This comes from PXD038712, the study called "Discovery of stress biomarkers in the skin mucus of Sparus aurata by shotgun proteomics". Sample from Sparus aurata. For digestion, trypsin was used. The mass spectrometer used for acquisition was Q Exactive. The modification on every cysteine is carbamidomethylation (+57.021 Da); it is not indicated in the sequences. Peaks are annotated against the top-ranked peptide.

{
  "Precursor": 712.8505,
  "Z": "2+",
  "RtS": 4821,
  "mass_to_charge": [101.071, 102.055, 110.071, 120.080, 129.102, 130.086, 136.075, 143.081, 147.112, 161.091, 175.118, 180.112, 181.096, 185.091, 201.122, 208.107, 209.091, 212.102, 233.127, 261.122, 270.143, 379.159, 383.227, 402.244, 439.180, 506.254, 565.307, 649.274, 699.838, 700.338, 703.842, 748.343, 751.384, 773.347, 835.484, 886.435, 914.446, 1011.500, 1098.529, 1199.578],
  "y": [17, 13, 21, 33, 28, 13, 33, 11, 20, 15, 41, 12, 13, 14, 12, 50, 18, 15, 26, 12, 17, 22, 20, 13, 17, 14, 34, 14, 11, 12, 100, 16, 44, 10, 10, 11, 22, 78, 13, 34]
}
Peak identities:
mz,ion
101.071,a1
136.075,imm. Y
175.118,y1
185.091,int SP
208.107,b2-H2O
209.091,b2-NH3
233.127,int PY-CO
261.122,int PY
402.244,y3
506.254,y7++
565.307,y4
703.842,precursor-H2O++
751.384,y5
914.446,y6
1011.500,y7
1098.529,y8
1199.578,y9
First choice: QPTSPYWYQVR
Posterior probability: 99%
Molecular formula: C67H93N17O18
Theoretical neutral mass: 1423.6884 Da
Error: -1.4 ppm
Share of listed intensity explained: 60%
Bonds covered: 8 of 10
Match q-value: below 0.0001
Species: Sparus aurata